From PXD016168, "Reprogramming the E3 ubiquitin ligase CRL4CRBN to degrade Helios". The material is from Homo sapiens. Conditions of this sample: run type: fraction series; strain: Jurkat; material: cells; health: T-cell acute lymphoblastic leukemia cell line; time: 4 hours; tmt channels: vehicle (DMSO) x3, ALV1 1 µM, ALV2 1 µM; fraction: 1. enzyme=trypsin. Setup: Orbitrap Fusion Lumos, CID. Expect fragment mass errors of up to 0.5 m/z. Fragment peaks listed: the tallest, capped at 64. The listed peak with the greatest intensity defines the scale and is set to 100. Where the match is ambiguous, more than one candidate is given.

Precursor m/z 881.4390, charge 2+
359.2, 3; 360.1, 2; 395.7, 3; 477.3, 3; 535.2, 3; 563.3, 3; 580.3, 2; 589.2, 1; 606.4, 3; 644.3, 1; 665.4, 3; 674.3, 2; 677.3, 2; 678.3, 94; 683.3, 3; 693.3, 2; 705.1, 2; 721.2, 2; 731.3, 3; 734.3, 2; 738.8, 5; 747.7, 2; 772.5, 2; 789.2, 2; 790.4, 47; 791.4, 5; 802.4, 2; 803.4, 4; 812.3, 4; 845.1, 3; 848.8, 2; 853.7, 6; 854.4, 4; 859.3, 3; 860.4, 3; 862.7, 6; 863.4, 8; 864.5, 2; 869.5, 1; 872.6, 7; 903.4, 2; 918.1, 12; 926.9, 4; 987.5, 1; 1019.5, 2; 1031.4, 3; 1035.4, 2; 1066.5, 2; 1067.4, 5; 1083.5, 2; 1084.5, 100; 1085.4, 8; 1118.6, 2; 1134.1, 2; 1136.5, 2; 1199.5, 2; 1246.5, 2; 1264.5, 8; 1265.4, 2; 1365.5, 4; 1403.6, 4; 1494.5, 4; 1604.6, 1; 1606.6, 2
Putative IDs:
1. [+229.1629]-EGFDPQGASQLNNR	secure
Modifications: a TMT 6/10/11-plex tag on the N-terminus
Formula: C71[13C]4H117N22[15N]O26
Precursor error: -0.6 ppm
Bond coverage: 7 of 13
Stretches of unproven order: G2-F3, P5-Q6, G7-A8, L11-R14
Peak annotations:
359.2, 3 [b1]; 360.1, 2 [?]; 395.7, 3 [?]; 477.3, 3 [?]; 535.2, 3 [a3]; 563.3, 3 [b3]; 580.3, 2 [?]; 589.2, 1 [?]; 606.4, 3 [?]; 644.3, 1 [y5]; 665.4, 3 [?]; 674.3, 2 [?]; 677.3, 2 [?]; 678.3, 94 [b4]; 683.3, 3 [?]; 693.3, 2 [?]; 705.1, 2 [?]; 721.2, 2 [?]; 731.3, 3 [y6]; 734.3, 2 [?]; 738.8, 5 [?]; 747.7, 2 [?]; 772.5, 2 [?]; 789.2, 2 [?]; 790.4, 47 [?]; 791.4, 5 [?]; 802.4, 2 [?]; 803.4, 4 [?]; 812.3, 4 [?]; 845.1, 3 [?]; 848.8, 2 [?]; 853.7, 6 [?]; 854.4, 4 [?]; 859.3, 3 [y8]; 860.4, 3 [?]; 862.7, 6 [?]; 863.4, 8 [?]; 864.5, 2 [?]; 869.5, 1 [?]; 872.6, 7 [?]; 903.4, 2 [b6]; 918.1, 12 [?]; 926.9, 4 [?]; 987.5, 1 [?]; 1019.5, 2 [?]; 1031.4, 3 [b8]; 1035.4, 2 [?]; 1066.5, 2 [y10-18]; 1067.4, 5 [y10-17]; 1083.5, 2 [?]; 1084.5, 100 [y10]; 1085.4, 8 [y10 13C]; 1118.6, 2 [b9]; 1134.1, 2 [?]; 1136.5, 2 [?]; 1199.5, 2 [?]; 1246.5, 2 [b10]; 1264.5, 8 [?]; 1265.4, 2 [?]; 1365.5, 4 [?]; 1403.6, 4 [y13]; 1494.5, 4 [?]; 1604.6, 1 [?]; 1606.6, 2 [?]